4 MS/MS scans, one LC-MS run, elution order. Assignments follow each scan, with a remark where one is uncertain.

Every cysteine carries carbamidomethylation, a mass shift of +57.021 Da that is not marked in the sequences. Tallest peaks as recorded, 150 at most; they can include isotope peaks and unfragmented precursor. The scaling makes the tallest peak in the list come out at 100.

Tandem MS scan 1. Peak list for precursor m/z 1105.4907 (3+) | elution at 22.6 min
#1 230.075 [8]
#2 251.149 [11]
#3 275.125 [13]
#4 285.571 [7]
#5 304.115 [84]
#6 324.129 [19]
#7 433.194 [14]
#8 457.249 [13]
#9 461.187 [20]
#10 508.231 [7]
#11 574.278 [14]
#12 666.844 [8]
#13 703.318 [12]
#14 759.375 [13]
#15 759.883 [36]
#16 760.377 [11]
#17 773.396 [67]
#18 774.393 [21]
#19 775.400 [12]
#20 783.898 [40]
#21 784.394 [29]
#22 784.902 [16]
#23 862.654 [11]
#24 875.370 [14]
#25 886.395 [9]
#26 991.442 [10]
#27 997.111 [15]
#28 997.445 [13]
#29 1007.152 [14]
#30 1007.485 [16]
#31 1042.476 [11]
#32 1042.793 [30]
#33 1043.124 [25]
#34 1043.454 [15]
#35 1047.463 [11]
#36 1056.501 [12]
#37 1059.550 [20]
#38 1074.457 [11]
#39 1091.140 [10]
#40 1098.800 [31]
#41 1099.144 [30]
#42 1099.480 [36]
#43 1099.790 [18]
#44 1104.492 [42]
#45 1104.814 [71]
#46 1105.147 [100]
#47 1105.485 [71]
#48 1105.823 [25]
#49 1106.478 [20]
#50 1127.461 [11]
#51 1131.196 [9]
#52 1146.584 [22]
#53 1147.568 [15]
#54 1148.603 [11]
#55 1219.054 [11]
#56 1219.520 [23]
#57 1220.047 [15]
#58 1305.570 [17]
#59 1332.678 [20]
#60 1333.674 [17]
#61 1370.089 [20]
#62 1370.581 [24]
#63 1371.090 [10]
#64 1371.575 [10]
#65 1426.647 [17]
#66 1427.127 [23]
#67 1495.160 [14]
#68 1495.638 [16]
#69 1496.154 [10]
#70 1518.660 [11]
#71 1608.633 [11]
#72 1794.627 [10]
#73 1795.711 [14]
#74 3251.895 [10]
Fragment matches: 773.40 = y6; 1059.55 = y9; 1146.58 = y10; 1332.68 = y11; 666.84 = y11++; 759.88 = y13++; 1047.46 = y18++; 1305.57 = y23++; 1370.09 = y24++; 1426.65 = y25++; 1495.16 = y26++; 997.11 = y26+++; 1042.79 = y27+++; 324.13 = b3; 461.19 = b4; 574.28 = b5; 703.32 = b6; 875.37 = b8; 1219.52 = b11; 1608.63 = b14; 1127.46 = b20++; 433.19 = a4; 1098.80 = prec-H2O+++; 1104.81 = prec+++; 251.15 = int HL; 275.13 = int HH; 774.39 = y6 13C; 775.40 = y6 13C2; 997.45 = y26+++ 13C; 1043.12 = y27+++ 13C; 1043.45 = y27+++ 13C2; 1099.14 = prec-H2O+++ 13C; 1099.48 = prec-H2O+++ 13C2; 1105.15 = prec+++ 13C; 1105.49 = prec+++ 13C2; 1105.82 = prec+++ 13C3; 1333.67 = y11 13C; 1370.58 = y24++ 13C; 1371.09 = y24++ 13C2
Candidate sequences:
- ADHHLEGDESQTCQADGQ[Deamidated]WSGTKPVCLER picked at isotope +2 0.45
- ADHHLEGDESQTCQ[Deamidated]ADGQWSGTKPVCLER picked at isotope +2 0.30
- ADHHLEGDESQ[Deamidated]TCQADGQWSGTKPVCLER picked at isotope +2 0.10
- ADHHLEGDESQTCQADGQWSGTKPVCLER picked at isotope +3 0.05
Measured neutral mass: 3313.450 Da (M+2 peak)

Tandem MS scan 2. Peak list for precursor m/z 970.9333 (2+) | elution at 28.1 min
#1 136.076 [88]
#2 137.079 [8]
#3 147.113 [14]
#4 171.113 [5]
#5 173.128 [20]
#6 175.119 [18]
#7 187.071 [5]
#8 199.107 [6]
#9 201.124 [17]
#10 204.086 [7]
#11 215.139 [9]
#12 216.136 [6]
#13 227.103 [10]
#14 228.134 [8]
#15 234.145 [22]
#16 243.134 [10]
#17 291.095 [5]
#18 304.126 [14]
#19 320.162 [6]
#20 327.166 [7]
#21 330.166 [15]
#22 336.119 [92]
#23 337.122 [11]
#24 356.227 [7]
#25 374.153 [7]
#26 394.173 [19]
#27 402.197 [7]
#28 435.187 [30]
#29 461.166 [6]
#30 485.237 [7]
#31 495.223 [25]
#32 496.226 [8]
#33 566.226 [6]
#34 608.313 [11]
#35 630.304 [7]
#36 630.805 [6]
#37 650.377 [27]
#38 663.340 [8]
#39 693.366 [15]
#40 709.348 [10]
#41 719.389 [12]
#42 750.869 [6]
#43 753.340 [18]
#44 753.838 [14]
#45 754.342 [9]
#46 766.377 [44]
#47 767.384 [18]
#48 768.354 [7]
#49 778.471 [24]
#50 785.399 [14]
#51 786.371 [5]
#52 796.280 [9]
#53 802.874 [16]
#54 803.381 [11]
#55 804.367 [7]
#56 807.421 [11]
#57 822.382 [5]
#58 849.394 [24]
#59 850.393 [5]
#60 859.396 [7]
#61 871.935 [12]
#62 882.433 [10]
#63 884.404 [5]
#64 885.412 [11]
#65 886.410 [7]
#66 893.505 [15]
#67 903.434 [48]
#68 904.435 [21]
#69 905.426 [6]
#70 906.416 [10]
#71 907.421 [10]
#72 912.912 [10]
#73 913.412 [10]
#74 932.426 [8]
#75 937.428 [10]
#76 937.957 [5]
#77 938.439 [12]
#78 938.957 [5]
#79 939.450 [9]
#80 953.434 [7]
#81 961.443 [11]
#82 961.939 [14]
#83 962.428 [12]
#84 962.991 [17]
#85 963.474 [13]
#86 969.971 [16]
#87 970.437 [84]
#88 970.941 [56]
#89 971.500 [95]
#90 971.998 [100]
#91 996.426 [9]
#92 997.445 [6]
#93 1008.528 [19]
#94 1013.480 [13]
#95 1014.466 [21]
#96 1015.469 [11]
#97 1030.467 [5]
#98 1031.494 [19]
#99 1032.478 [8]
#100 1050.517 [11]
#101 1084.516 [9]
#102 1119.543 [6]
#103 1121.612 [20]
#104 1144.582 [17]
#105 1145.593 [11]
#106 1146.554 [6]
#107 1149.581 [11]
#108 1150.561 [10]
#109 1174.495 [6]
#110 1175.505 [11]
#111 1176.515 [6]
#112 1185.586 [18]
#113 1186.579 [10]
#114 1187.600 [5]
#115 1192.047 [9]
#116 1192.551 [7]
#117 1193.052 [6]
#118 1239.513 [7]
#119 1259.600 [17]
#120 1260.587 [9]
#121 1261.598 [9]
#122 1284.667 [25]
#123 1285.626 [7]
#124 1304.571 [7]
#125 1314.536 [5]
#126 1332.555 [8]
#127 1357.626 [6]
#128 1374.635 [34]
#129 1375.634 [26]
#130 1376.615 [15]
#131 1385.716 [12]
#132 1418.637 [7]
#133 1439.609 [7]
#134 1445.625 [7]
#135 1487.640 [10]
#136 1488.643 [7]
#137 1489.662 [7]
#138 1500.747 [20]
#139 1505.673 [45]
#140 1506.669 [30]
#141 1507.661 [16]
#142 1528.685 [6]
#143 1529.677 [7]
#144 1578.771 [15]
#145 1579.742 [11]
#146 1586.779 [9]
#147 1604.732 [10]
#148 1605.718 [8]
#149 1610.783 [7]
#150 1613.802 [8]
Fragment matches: 147.11 = y1; 234.15 = y2; 394.17 = y3; 495.22 = y4; 608.31 = y5; 709.35 = y6; 766.38 = y7; 903.43 = y8; 1031.49 = y9; 1144.58 = y10; 1259.60 = y11; 630.30 = y11++; 1374.64 = y12; 1505.67 = y13; 753.34 = y13++; 1604.73 = y14; 802.87 = y14++; 884.40 = y15++; 912.91 = y16++; 336.12 = b3; 435.19 = b4; 566.23 = b5; 796.28 = b7; 1174.50 = b10; 1332.56 = b12; 1445.63 = b13; 216.14 = y2-H2O; 885.41 = y8-H2O; 1013.48 = y9-H2O; 1014.47 = y9-NH3; 1357.63 = y12-NH3; 1487.64 = y13-H2O; 1314.54 = b12-H2O; 1528.69 = b14-H2O; 1529.68 = b14-NH3; 215.14 = int TL; 320.16 = int GYV; 461.17 = int VMDD; 136.08 = imm(Y); 137.08 = imm(Y) 13C; 337.12 = b3 13C; 496.23 = y4 13C; 630.81 = y11++ 13C; 753.84 = y13++ 13C; 754.34 = y13++ 13C2; 767.38 = y7 13C; 803.38 = y14++ 13C; 886.41 = y8-H2O 13C; 904.44 = y8 13C; 913.41 = y16++ 13C; 1015.47 = y9-NH3 13C; 1145.59 = y10 13C; 1175.51 = b10 13C; 1176.52 = b10 13C2; 1375.63 = y12 13C; 1488.64 = y13-H2O 13C; 1506.67 = y13 13C; 1507.66 = y13 13C2
Candidate sequences:
- DGYVMDDIQHGTLTCSK picked at isotope +1 0.99
Molecular formula: C80H126N22O30S2
Theoretical neutral mass: 1938.8452 Da
Matched intensity: 44%
Cleavages seen: 16 of 16
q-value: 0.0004
Measured neutral mass: 1939.852 Da (M+1 peak)

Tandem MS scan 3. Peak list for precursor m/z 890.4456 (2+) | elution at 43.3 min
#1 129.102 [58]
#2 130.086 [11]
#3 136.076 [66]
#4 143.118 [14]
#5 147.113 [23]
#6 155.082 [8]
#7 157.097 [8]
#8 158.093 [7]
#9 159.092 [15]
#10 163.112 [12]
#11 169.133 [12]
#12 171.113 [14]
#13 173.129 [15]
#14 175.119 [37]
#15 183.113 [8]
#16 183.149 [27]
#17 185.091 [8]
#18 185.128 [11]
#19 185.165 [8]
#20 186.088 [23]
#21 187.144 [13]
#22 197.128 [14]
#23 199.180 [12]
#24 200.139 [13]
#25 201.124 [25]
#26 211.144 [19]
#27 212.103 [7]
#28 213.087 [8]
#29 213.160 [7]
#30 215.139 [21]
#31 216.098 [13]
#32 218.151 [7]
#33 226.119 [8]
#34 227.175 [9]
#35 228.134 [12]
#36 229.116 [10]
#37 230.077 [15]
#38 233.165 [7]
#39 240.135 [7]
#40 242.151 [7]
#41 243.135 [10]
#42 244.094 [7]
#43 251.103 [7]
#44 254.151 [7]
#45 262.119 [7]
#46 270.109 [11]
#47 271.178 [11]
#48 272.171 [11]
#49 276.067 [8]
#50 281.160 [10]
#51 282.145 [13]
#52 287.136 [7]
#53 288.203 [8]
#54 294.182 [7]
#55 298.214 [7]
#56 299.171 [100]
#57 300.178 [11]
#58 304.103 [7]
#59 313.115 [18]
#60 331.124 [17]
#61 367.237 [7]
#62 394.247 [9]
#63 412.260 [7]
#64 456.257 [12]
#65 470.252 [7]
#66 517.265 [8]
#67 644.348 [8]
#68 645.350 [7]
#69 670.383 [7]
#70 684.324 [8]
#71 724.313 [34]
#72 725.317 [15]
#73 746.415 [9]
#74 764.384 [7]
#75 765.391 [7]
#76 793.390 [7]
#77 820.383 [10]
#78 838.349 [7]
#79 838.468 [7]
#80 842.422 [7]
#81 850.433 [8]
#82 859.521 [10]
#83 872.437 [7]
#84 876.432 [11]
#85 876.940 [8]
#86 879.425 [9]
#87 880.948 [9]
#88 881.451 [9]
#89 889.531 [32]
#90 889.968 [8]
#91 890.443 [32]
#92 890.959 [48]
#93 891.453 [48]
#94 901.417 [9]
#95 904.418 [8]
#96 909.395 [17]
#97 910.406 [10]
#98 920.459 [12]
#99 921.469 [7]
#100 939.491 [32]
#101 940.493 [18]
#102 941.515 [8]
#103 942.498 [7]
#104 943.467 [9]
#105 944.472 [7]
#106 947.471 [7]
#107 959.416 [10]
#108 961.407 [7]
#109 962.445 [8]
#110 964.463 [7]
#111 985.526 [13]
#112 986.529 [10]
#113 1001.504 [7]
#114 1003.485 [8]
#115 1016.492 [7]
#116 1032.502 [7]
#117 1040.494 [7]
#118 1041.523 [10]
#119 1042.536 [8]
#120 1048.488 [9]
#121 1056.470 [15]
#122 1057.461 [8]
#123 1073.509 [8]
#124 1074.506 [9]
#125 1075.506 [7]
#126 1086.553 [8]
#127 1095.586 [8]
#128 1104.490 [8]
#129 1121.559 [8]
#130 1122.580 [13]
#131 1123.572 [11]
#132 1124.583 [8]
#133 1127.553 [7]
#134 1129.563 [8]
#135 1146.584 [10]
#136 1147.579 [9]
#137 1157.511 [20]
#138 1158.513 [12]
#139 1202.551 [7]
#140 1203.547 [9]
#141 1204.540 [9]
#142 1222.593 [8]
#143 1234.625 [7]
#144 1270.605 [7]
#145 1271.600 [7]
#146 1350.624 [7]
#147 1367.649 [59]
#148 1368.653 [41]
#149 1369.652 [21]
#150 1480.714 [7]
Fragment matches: 147.11 = y1; 724.31 = y6; 838.35 = y7; 909.40 = y8; 1056.47 = y9; 1157.51 = y10; 1270.61 = y11; 1367.65 = y12; 684.32 = y12++; 1480.71 = y13; 186.09 = b2; 299.17 = b3; 412.26 = b4; 129.10 = y1-H2O; 130.09 = y1-NH3; 1350.62 = y12-NH3; 281.16 = b3-H2O; 282.15 = b3-NH3; 394.25 = b4-H2O; 158.09 = a2; 271.18 = a3; 880.95 = prec-H2O++; 136.08 = imm(Y); 300.18 = b3 13C; 725.32 = y6 13C; 881.45 = prec-H2O++ 13C; 1158.51 = y10 13C; 1271.60 = y11 13C; 1368.65 = y12 13C; 1369.65 = y12 13C2
Candidate sequences:
- QGLLPLTFANPSDYDK picked at isotope +1 0.90
Molecular formula: C81H123N19O26
Theoretical neutral mass: 1777.8887 Da
Matched intensity: 33%
Cleavages seen: 10 of 15
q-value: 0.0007
Measured neutral mass: 1778.877 Da (M+1 peak)

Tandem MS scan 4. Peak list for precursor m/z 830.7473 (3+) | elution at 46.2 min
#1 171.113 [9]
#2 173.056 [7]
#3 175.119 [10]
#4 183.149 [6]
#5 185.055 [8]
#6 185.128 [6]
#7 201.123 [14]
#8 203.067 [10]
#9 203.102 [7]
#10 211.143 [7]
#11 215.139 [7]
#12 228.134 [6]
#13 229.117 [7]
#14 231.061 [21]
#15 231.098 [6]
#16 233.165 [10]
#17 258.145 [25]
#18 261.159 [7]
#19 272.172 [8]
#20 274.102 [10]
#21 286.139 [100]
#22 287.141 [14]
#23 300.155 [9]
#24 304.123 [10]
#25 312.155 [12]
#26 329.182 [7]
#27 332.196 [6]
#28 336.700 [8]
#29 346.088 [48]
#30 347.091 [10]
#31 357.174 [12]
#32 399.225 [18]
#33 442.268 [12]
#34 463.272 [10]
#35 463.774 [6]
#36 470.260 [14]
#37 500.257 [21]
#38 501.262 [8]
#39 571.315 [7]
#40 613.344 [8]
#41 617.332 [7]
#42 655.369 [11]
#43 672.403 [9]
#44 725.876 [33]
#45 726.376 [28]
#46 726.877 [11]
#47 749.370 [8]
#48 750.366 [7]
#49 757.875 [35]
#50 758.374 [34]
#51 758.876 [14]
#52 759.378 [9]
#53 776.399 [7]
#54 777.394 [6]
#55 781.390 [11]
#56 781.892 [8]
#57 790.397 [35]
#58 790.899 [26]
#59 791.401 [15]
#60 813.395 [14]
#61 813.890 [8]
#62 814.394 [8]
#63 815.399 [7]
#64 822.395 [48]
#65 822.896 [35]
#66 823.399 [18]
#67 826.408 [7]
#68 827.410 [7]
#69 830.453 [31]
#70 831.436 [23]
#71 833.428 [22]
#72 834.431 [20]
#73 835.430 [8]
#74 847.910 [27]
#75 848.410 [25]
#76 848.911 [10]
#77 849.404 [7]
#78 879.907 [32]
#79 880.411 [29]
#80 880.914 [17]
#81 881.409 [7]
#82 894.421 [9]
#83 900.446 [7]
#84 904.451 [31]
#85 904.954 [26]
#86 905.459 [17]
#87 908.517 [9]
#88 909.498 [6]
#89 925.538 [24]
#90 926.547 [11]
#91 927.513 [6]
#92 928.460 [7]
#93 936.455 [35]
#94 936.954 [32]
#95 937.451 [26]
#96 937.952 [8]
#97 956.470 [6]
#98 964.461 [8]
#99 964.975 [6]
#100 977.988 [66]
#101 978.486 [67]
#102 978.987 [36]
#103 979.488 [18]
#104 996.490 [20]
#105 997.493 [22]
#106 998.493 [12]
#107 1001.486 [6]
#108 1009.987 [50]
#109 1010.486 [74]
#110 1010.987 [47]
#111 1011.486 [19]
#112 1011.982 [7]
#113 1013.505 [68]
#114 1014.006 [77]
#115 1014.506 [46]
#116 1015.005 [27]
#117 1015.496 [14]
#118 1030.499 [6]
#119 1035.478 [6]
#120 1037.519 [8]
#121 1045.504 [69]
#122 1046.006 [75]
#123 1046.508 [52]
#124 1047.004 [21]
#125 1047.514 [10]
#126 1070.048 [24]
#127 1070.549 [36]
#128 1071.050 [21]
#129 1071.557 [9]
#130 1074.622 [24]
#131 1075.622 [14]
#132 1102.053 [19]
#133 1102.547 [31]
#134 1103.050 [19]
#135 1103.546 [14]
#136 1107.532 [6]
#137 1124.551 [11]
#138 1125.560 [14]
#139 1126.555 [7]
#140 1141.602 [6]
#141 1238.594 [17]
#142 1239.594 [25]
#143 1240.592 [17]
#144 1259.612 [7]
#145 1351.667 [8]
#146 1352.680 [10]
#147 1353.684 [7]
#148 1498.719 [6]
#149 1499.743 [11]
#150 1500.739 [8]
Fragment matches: 175.12 = y1; 272.17 = y2; 336.70 = y5++; 925.54 = y8; 463.27 = y8++; 1141.60 = y10; 571.32 = y10++; 757.88 = y13++; 822.40 = y14++; 879.91 = y15++; 936.46 = y16++; 1009.99 = y17++; 1045.50 = y18++; 1102.05 = y19++; 173.06 = b2; 286.14 = b3; 399.23 = b4; 470.26 = b5; 617.33 = b6; 655.37 = y5-NH3; 908.52 = y8-NH3; 1353.68 = y12-CH4SO; 725.88 = y13-CH4SO++; 749.37 = y13-NH3++; 790.40 = y14-CH4SO++; 813.40 = y14-H2O++; 847.91 = y15-CH4SO++; 904.45 = y16-CH4SO++; 977.99 = y17-CH4SO++; 1013.51 = y18-CH4SO++; 1070.05 = y19-CH4SO++; 956.47 = b9-H2O; 258.15 = a3; 442.27 = a5; 332.20 = int LAF; 287.14 = b3 13C; 463.77 = y8++ 13C; 726.38 = y13-CH4SO++ 13C; 726.88 = y13-CH4SO++ 13C2; 758.37 = y13++ 13C; 758.88 = y13++ 13C2; 759.38 = y13++ 13C3; 790.90 = y14-CH4SO++ 13C; 791.40 = y14-CH4SO++ 13C2; 813.89 = y14-H2O++ 13C; 814.39 = y14-H2O++ 13C2; 822.90 = y14++ 13C; 823.40 = y14++ 13C2; 848.41 = y15-CH4SO++ 13C; 848.91 = y15-CH4SO++ 13C2; 880.41 = y15++ 13C; 880.91 = y15++ 13C2; 881.41 = y15++ 13C3; 904.95 = y16-CH4SO++ 13C; 905.46 = y16-CH4SO++ 13C2; 926.55 = y8 13C; 936.95 = y16++ 13C; 937.45 = y16++ 13C2; 937.95 = y16++ 13C3; 978.49 = y17-CH4SO++ 13C; 978.99 = y17-CH4SO++ 13C2; 979.49 = y17-CH4SO++ 13C3; 1010.49 = y17++ 13C; 1010.99 = y17++ 13C2; 1011.49 = y17++ 13C3; 1014.01 = y18-CH4SO++ 13C; 1014.51 = y18-CH4SO++ 13C2; 1015.01 = y18-CH4SO++ 13C3; 1046.01 = y18++ 13C; 1046.51 = y18++ 13C2; 1047.00 = y18++ 13C3; 1070.55 = y19-CH4SO++ 13C; 1071.05 = y19-CH4SO++ 13C2; 1071.56 = y19-CH4SO++ 13C3; 1102.55 = y19++ 13C; 1103.05 = y19++ 13C2; 1103.55 = y19++ 13C3
Candidate sequences:
- DGLLAFLDEPM[Oxidation]ESEPGVPFRPR picked at isotope +2 0.95
Molecular formula: C111H170N28O35S
Theoretical neutral mass: 2487.2104 Da
Matched intensity: 71%
Cleavages seen: 13 of 21
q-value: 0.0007
Source protein: PCI domain-containing protein (pdam_00013004, A0A3M6U5N7)
Measured neutral mass: 2489.220 Da (M+2 peak)

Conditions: The sample derives from Pocillopora acuta. The sample: material: whole larvae (pool of 10); time: stage 4 settler. The peptides come from proteins digested with trypsin. Acquired on Q Exactive HF with HCD.